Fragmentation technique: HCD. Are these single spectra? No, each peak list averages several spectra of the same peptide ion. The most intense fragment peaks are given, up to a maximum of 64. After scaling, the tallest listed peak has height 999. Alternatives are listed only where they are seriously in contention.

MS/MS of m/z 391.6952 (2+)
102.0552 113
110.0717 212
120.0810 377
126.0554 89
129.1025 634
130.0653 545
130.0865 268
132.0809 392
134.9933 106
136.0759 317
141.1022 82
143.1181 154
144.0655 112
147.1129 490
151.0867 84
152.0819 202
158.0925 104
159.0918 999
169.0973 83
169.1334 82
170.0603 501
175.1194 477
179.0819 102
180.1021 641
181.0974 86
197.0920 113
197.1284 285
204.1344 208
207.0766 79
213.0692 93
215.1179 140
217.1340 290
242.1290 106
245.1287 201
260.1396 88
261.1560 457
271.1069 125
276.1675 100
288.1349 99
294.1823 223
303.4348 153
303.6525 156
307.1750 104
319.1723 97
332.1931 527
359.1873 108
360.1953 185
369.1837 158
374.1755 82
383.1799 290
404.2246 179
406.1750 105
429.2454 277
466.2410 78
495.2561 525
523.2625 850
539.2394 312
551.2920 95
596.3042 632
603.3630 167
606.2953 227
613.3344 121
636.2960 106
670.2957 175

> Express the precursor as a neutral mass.
It comes to 781.376 Da, via (m/z − 1.00728) × 2.

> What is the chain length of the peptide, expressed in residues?
7 amino acid residues.

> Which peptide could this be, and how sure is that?
WTYAGGK (confidence 0.99)

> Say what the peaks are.
147.1129 y1, 204.1344 y2, 261.1560 y3, 332.1931 y4, 495.2561 y5, 596.3042 y6, 288.1349 b2, 129.1025 y1-H2O, 130.0865 y1-NH3, 260.1396 a2, 383.1799 precursor-NH3++, 136.0759 Y immonium, 159.0918 W immonium